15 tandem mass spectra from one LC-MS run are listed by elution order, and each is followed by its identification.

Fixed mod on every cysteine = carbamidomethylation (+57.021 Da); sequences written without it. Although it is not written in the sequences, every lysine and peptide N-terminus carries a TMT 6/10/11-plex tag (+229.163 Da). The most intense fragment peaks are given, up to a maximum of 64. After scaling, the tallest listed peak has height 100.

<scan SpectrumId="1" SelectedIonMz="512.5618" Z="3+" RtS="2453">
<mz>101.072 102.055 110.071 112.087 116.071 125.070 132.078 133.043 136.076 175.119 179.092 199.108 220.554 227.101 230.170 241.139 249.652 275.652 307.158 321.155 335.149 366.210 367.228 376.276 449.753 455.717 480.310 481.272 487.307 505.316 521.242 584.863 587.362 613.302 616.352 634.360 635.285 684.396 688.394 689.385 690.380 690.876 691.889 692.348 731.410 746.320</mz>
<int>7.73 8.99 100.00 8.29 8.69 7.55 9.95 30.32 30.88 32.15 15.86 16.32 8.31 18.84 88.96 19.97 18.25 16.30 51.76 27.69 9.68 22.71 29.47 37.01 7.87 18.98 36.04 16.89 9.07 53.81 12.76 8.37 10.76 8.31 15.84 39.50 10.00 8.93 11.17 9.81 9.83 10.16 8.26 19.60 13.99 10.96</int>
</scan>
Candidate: HNCMENSVCR (near certain, 99%)
Monoisotopic mass: 1534.6642 Da
Matched intensity: 41%
Observed mass: 1534.664 Da
Peaks accounted for:
102.055,immonium E
110.071,immonium H
112.087,immonium R-NH3
133.043,immonium C(cam)
175.119,y1
230.170,tag ion
241.139,b2^2
321.155,b3^2
335.149,y2
367.228,b1
481.272,b2
613.302,a3
635.285,y5
746.320,y6-H2O

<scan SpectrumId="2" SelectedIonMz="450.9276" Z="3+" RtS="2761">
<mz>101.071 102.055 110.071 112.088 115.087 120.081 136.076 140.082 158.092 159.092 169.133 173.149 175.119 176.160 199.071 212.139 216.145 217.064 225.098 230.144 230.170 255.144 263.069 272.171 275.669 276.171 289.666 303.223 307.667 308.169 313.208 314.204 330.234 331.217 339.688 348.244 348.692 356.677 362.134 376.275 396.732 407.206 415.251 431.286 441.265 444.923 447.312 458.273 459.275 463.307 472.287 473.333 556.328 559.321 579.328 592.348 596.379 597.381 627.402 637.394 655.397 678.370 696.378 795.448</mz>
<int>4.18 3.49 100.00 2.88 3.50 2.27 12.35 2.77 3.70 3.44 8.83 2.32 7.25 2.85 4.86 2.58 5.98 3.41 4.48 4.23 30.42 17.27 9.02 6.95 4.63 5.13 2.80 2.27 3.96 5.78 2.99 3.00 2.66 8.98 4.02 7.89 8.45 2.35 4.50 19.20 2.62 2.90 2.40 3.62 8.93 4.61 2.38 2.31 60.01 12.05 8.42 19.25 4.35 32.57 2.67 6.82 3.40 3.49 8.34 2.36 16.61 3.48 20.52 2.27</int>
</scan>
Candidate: TQPVHSSLPR (near certain, 99%)
Monoisotopic mass: 1349.7618 Da
Matched intensity: 65%
Observed mass: 1349.761 Da
Peaks accounted for:
101.071,immonium Q
110.071,immonium H
112.088,immonium R-NH3
158.092,y1-NH3
175.119,y1
225.098,internal-HS
230.170,tag ion
255.144,y2-NH3
272.171,y2
303.223,a1
331.217,b1
339.688,y6-H2O^2
348.692,y6^2
396.732,b5^2
441.265,b2-H2O
444.923,precursor-H2O^3
459.275,b2
472.287,y4
556.328,b3
559.321,y5
627.402,a4
655.397,b4
678.370,y6-H2O
696.378,y6
795.448,y7

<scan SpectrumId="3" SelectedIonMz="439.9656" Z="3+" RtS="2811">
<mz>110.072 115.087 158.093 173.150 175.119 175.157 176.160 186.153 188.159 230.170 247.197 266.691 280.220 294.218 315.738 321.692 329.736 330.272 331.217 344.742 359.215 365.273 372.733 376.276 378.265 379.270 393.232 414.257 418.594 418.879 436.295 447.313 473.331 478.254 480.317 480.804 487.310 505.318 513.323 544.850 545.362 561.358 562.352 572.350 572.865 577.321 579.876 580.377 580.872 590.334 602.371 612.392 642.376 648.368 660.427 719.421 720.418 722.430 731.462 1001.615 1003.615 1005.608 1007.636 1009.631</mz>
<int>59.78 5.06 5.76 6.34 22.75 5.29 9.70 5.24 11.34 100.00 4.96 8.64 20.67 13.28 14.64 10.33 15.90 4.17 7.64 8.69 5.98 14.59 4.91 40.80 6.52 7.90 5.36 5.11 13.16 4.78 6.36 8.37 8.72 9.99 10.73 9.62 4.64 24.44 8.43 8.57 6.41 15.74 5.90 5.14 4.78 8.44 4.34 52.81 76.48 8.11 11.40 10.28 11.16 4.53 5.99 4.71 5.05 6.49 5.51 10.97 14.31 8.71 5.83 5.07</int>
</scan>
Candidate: KAVGAGK (very likely, 85%)
Monoisotopic mass: 1316.8749 Da
Matched intensity: 25%
Observed mass: 1316.875 Da
Peaks accounted for:
230.170,tag ion
294.218,b1^2
329.736,b2^2
376.276,y1
379.270,b3^2
487.310,y3-NH3
561.358,y4
660.427,y5
731.462,y6

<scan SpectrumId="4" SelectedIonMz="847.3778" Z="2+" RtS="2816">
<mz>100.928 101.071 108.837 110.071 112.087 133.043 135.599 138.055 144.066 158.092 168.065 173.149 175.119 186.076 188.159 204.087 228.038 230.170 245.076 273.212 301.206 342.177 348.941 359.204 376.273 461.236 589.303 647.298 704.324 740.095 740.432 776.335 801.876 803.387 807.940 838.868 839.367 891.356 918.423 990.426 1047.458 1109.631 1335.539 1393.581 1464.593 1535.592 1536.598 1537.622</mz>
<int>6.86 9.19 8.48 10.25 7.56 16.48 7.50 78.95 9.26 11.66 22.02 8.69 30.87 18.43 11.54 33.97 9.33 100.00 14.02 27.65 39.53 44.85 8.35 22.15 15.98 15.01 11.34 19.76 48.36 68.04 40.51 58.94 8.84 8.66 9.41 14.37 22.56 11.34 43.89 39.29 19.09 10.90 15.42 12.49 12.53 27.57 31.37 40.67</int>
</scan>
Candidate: ACQDVDECQPSR (near certain, 99%)
Monoisotopic mass: 1692.7399 Da
Matched intensity: 56%
Observed mass: 1692.741 Da
Peaks accounted for:
101.071,immonium Q
112.087,immonium R-NH3
133.043,immonium C(cam)
158.092,y1-NH3
175.119,y1
230.170,tag ion
245.076,internal-DE
273.212,a1
301.206,b1
342.177,y3-NH3
359.204,y3
461.236,b2
589.303,b3
647.298,y5
704.324,b4
776.335,y6
803.387,b5
838.868,precursor-NH3^2
839.367,precursor-NH3^2 isotope
891.356,y7
918.423,b6
990.426,y8
1047.458,b7
1335.539,b9

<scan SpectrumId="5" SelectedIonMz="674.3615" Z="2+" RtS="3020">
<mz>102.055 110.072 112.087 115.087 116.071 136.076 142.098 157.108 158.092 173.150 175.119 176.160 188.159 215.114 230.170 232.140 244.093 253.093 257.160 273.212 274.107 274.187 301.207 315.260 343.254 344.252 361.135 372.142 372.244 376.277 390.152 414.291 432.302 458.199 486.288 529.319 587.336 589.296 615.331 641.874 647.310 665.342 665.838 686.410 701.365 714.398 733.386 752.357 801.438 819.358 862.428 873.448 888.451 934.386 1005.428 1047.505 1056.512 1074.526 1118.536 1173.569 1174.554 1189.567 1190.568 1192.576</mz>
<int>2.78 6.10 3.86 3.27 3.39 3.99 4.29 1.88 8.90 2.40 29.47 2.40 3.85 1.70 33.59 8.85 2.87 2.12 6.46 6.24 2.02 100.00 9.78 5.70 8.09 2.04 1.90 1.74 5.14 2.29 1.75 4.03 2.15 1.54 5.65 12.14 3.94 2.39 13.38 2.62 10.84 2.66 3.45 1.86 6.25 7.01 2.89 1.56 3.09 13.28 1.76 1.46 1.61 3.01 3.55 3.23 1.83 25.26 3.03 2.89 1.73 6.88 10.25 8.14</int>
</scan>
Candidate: AANEVSSADVR (very likely, 90%)
Monoisotopic mass: 1346.6993 Da
Matched intensity: 63%
Observed mass: 1346.708 Da
Peaks accounted for:
102.055,immonium E
112.087,immonium R-NH3
157.108,y1-H2O
158.092,y1-NH3
175.119,y1
230.170,tag ion
244.093,internal-NE
257.160,y2-NH3
273.212,a1
274.187,y2
301.207,b1
344.252,a2
361.135,internal-SSAD
372.244,b2
486.288,b3
587.336,a4
615.331,b4
665.838,precursor-NH3^2
714.398,b5
733.386,y7
801.438,b6
862.428,y8
1047.505,y10
1056.512,b9-H2O
1074.526,b9

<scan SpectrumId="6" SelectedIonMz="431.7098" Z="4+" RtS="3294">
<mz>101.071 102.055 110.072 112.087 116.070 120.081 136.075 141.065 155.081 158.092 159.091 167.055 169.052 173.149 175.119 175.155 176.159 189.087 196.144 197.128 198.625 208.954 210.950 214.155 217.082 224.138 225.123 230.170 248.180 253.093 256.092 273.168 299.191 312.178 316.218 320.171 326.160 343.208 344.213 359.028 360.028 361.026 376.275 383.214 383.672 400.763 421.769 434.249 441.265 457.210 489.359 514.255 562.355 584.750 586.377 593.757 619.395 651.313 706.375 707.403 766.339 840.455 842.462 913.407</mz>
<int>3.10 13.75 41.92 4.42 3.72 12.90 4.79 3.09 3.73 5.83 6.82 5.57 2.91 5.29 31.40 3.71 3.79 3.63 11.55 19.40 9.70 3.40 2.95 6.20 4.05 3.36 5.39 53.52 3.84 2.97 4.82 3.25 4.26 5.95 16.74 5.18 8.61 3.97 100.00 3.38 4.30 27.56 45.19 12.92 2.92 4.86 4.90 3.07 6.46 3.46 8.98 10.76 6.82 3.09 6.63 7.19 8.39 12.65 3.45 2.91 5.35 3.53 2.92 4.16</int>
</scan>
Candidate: NPPGSEFDHMAHR (near certain, 99%)
Monoisotopic mass: 1722.8099 Da
Matched intensity: 59%
Observed mass: 1722.810 Da
Peaks accounted for:
102.055,immonium E
110.072,immonium H
112.087,immonium R-NH3
120.081,immonium F
155.081,internal-PG
158.092,y1-NH3
175.119,y1
189.087,internal-SE-CO
217.082,internal-SE
230.170,tag ion
253.093,internal-DH
312.178,y2
316.218,a1
326.160,y5^2
344.213,b1
383.214,y3
383.672,y6^2
441.265,b2
457.210,y7^2
514.255,y4
584.750,y10-H2O^2
593.757,y10^2
651.313,y5
766.339,y6
913.407,y7

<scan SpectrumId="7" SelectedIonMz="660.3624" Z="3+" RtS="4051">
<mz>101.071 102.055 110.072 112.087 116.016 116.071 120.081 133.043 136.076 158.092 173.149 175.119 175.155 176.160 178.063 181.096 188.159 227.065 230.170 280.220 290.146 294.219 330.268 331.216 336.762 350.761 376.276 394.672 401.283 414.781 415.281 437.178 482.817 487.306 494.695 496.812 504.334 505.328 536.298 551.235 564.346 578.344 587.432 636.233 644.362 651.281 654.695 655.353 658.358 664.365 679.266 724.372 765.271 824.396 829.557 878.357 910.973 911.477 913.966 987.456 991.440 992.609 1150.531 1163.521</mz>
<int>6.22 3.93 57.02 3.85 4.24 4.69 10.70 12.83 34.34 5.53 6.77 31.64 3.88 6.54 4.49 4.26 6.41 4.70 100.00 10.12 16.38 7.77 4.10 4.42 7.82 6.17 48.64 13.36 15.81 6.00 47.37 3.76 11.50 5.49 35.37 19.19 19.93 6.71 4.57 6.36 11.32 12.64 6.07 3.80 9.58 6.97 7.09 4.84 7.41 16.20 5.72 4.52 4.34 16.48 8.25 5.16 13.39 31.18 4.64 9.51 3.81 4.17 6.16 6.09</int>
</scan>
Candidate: KLEYYCCQK (near certain, 99%)
Monoisotopic mass: 1978.0625 Da
Matched intensity: 49%
Observed mass: 1978.065 Da
Peaks accounted for:
101.071,immonium Q
102.055,immonium E
133.043,immonium C(cam)
136.076,immonium Y
230.170,tag ion
294.219,b1^2
350.761,b2^2
376.276,y1
415.281,b3^2
487.306,y2-NH3
496.812,b4^2
504.334,y2
578.344,b5^2
587.432,b1
654.695,precursor-NH3^3
658.358,b6^2
664.365,y3
824.396,y4
829.557,b3
987.456,y5
992.609,b4
1150.531,y6

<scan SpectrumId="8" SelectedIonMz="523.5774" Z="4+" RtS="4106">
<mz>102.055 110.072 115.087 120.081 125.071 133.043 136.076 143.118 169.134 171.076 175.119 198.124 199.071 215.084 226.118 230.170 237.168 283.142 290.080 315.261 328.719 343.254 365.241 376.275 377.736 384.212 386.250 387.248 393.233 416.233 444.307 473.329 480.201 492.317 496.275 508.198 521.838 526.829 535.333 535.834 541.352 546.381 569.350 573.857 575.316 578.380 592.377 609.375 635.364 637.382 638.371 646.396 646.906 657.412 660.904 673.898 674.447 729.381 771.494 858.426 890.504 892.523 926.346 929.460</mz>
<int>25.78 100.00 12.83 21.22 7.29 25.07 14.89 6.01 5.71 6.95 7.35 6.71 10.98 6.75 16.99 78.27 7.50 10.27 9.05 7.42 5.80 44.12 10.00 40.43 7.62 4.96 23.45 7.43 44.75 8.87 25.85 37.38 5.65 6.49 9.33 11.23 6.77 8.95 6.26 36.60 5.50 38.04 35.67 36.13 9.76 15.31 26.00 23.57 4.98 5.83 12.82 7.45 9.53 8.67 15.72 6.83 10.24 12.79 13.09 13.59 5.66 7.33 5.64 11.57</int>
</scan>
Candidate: ADKPISIHPQGIK (near certain, 99%)
Monoisotopic mass: 2090.2820 Da
Matched intensity: 40%
Observed mass: 2090.280 Da
Peaks accounted for:
110.072,immonium H
230.170,tag ion
283.142,internal-PQG
376.275,y1
377.736,y5-NH3^2
386.250,y5^2
387.248,b3^2
416.233,b2
492.317,b5^2
526.829,b6-H2O^2
535.834,b6^2
546.381,y3
592.377,b7^2
657.412,y4-NH3
660.904,b8^2
771.494,y5

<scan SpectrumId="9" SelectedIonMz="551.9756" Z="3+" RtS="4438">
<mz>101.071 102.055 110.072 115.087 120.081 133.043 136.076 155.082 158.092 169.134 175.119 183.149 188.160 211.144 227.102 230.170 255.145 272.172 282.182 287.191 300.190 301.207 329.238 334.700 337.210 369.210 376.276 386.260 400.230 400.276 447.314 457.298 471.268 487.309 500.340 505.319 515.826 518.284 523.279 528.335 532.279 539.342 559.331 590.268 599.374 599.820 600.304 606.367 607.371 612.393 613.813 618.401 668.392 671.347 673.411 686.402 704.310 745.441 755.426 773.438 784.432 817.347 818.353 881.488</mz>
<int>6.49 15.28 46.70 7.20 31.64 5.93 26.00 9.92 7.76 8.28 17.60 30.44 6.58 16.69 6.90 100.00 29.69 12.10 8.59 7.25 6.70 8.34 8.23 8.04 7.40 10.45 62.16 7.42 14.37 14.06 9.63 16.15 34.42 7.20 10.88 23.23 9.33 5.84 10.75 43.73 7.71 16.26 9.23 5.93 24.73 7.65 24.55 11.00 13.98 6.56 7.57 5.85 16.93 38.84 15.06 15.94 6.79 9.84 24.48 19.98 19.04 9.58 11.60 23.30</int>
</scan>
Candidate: GLGAASSPLAEAGAPR (near certain, 99%)
Monoisotopic mass: 1652.9049 Da
Matched intensity: 52%
Observed mass: 1652.905 Da
Peaks accounted for:
102.055,immonium E
158.092,y1-NH3
175.119,y1
230.170,tag ion
255.145,y2-NH3
272.172,y2
282.182,internal-PLA
287.191,b1
369.210,internal-SPLA
400.230,y4
400.276,b2
457.298,b3
471.268,y5
500.340,a4
528.335,b4
599.374,b5
600.304,y6
668.392,b6-H2O
671.347,y7
686.402,b6
745.441,a7
755.426,b7-H2O
773.438,b7
784.432,y8
881.488,y9

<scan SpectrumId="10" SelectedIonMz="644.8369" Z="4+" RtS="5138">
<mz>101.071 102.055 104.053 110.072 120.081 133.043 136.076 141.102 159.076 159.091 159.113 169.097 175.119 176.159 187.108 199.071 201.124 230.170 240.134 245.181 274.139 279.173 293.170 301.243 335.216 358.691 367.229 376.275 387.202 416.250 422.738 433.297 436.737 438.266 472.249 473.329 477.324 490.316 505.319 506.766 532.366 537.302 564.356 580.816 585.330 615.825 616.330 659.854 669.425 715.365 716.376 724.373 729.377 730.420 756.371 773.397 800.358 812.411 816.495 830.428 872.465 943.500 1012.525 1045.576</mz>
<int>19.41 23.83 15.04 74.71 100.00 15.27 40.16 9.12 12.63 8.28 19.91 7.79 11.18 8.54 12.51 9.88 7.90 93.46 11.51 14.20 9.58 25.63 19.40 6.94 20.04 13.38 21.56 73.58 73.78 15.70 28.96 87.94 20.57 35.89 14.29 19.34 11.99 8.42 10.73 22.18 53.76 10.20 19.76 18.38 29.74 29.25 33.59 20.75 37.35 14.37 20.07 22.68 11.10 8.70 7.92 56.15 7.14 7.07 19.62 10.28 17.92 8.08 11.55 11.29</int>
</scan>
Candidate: HAFMGVASVESASGEAFHVGK (near certain, 99%)
Monoisotopic mass: 2575.3259 Da
Matched intensity: 72%
Observed mass: 2575.318 Da
Peaks accounted for:
102.055,immonium E
104.053,immonium M
110.072,immonium H
120.081,immonium F
159.076,internal-AS
159.113,internal-SV-CO
169.097,internal-SV-H2O
187.108,internal-SV
230.170,tag ion
293.170,b3^2
335.216,y4^2
358.691,b4^2
367.229,b1
376.275,y1
387.202,b5^2
433.297,y2
436.737,b6^2
438.266,b2
506.766,b8-H2O^2
532.366,y3
537.302,y8^2
580.816,y9^2
585.330,b3
616.330,y10^2
659.854,y11^2
669.425,y4
716.376,b4
724.373,y12^2
773.397,b5
816.495,y5
872.465,b6
943.500,b7
1012.525,b8-H2O

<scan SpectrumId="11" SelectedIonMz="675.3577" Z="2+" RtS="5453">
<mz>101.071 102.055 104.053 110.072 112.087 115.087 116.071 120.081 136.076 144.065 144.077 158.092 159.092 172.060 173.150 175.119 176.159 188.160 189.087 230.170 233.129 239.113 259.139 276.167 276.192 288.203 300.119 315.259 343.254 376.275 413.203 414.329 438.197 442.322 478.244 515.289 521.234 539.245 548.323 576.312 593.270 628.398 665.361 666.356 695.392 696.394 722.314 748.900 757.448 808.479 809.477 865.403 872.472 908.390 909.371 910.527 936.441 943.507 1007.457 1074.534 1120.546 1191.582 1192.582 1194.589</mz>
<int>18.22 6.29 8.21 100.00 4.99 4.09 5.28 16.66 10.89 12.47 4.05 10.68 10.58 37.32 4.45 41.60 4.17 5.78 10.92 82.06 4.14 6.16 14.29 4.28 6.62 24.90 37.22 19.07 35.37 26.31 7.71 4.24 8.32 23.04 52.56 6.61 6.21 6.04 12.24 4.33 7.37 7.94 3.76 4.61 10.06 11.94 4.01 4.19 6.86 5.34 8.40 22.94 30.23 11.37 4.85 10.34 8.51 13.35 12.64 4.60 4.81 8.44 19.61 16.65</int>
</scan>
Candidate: LVWEDAMTR (near certain, 99%)
Monoisotopic mass: 1348.7012 Da
Matched intensity: 44%
Observed mass: 1348.701 Da
Peaks accounted for:
102.055,immonium E
104.053,immonium M
112.087,immonium R-NH3
158.092,y1-NH3
159.092,immonium W
175.119,y1
230.170,tag ion
259.139,y2-NH3
276.167,y2
315.259,a1
343.254,b1
414.329,a2
442.322,b2
478.244,y4
593.270,y5
628.398,b3
666.356,precursor-H2O^2
722.314,y6
757.448,b4
872.472,b5
908.390,y7
943.507,b6
1007.457,y8

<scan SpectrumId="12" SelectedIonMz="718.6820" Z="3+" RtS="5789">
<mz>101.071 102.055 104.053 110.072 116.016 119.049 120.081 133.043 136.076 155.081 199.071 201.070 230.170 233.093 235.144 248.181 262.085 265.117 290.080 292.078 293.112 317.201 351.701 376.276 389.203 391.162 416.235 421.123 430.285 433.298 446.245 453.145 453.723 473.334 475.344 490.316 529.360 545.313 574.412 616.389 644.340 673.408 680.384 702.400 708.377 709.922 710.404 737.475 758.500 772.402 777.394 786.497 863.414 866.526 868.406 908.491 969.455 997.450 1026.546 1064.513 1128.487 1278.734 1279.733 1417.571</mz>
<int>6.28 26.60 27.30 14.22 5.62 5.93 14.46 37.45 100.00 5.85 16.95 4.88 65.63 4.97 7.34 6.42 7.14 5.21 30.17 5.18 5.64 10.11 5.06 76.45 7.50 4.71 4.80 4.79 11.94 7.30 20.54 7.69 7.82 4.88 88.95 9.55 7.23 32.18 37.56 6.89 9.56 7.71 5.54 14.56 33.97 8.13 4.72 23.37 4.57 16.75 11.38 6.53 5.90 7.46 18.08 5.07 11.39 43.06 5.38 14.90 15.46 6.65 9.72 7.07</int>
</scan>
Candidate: TDVYCEMCEYVVK (near certain, 99%)
Monoisotopic mass: 2153.0249 Da
Matched intensity: 71%
Observed mass: 2153.024 Da
Peaks accounted for:
102.055,immonium E
104.053,immonium M
133.043,immonium C(cam)
136.076,immonium Y
230.170,tag ion
262.085,internal-CE-CO
265.117,internal-EY-CO
290.080,internal-CE
292.078,internal-MC
293.112,internal-EY
376.276,y1
421.123,internal-CEM
446.245,b2
453.145,internal-YCE
475.344,y2
545.313,b3
574.412,y3
680.384,a4
708.377,b4
737.475,y4
866.526,y5
868.406,b5
969.455,a6
997.450,b6
1026.546,y6
1128.487,b7
1417.571,b9

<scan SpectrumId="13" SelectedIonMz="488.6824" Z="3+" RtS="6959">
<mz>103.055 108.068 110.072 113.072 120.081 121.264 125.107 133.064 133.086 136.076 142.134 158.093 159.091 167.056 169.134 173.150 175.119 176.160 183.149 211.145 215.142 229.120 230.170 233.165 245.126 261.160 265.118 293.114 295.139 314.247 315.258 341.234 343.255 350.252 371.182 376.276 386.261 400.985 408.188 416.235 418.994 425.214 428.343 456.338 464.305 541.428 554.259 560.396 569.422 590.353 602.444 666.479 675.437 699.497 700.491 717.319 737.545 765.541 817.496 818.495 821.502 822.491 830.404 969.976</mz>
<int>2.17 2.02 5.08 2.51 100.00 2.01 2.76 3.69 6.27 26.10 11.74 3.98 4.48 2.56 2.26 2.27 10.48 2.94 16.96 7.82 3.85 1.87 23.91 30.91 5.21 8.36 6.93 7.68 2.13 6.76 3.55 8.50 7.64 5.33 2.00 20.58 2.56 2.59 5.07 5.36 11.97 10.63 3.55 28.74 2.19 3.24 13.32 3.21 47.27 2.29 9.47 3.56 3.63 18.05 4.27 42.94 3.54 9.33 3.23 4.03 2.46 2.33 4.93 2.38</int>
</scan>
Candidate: LLLPVPLLK (near certain, 99%)
Monoisotopic mass: 1463.0257 Da
Matched intensity: 30%
Observed mass: 1463.025 Da
Peaks accounted for:
230.170,tag ion
315.258,a1
343.255,b1
350.252,y4^2
376.276,y1
428.343,a2
456.338,b2
541.428,a3
569.422,b3
602.444,y3
666.479,b4
699.497,y4
737.545,a5
765.541,b5

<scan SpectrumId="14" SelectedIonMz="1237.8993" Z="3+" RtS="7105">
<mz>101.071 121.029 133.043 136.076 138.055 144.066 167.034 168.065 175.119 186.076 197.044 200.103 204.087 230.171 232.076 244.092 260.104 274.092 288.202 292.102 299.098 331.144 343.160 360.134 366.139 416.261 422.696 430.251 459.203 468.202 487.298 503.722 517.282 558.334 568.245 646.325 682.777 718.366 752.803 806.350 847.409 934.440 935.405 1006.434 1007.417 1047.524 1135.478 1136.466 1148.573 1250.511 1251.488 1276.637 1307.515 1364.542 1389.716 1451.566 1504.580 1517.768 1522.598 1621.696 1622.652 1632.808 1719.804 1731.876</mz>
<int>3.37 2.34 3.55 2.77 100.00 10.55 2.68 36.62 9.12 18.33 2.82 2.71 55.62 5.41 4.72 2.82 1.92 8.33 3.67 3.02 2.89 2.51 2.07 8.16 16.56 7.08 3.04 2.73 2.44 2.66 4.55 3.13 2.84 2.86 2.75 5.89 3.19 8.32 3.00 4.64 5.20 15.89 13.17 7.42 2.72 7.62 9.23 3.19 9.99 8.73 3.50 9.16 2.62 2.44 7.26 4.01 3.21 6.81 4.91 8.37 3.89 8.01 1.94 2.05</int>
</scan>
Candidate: EASECEAEDGGSAVCAQVDGALQTLSECAAGALR (near certain, 99%)
Monoisotopic mass: 3710.6661 Da
Matched intensity: 42%
Observed mass: 3710.676 Da
Peaks accounted for:
101.071,immonium Q
133.043,immonium C(cam)
175.119,y1
200.103,internal-AAG
230.171,tag ion
244.092,internal-DGA
288.202,y2
331.144,internal-AVC
343.160,internal-QVD
360.134,internal-CAQ
416.261,y4
430.251,b2
459.203,y9-NH3^2
487.298,y5
517.282,b3
558.334,y6
646.325,b4
718.366,y7
806.350,b5
847.409,y8
934.440,y9
935.405,b6
1006.434,b7
1047.524,y10
1135.478,b8
1148.573,y11
1250.511,b9
1276.637,y12
1307.515,b10
1364.542,b11
1389.716,y13
1451.566,b12
1517.768,y15
1522.598,b13
1621.696,b14
1632.808,y16
1731.876,y17

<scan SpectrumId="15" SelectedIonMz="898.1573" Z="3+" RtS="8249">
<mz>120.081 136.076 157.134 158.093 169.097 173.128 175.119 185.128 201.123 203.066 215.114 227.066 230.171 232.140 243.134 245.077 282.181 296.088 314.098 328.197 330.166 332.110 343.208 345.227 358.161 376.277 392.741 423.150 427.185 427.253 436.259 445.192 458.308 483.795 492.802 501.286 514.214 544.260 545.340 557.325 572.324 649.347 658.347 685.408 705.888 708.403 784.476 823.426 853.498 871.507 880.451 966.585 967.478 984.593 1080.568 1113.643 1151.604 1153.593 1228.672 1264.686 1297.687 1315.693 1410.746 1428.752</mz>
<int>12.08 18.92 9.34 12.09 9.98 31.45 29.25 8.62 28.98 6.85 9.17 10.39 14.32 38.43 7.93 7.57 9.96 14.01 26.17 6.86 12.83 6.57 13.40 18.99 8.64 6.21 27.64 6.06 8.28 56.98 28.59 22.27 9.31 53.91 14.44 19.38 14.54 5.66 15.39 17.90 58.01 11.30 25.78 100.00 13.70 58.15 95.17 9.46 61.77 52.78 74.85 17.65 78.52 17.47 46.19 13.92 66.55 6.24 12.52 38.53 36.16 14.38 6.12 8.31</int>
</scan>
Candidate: DGVAIVSIEDSLIALSGDYSIIGR (near certain, 99%)
Monoisotopic mass: 2691.4534 Da
Matched intensity: 77%
Observed mass: 2691.450 Da
Peaks accounted for:
136.076,immonium Y
157.134,internal-AI-CO
158.093,y1-NH3
173.128,internal-SI-CO
175.119,y1
185.128,internal-AI
201.123,internal-SI
203.066,internal-DS
215.114,y2-NH3
227.066,internal-ED-H2O
230.171,tag ion
232.140,y2
243.134,internal-IE
245.077,internal-ED
314.098,internal-EDS-H2O
328.197,y3-NH3
330.166,internal-SIE
332.110,internal-EDS
345.227,y3
358.161,internal-IED
423.150,internal-SGDY
445.192,internal-SIED
458.308,y4
501.286,b3
545.340,y5
572.324,b4
685.408,b5
708.403,y6
784.476,b6
823.426,y7
853.498,b7-H2O
871.507,b7
880.451,y8
966.585,b8-H2O
967.478,y9
984.593,b8
1080.568,y10
1113.643,b9
1151.604,y11
1228.672,b10
1264.686,y12
1297.687,b11-H2O
1315.693,b11

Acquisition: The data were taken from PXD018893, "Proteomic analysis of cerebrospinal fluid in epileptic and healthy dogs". The specimen is from Canis lupus familiaris. Recorded for this sample: material: cerebrospinal fluid. The proteins were cleaved with trypsin. The instrument was Q Exactive Plus.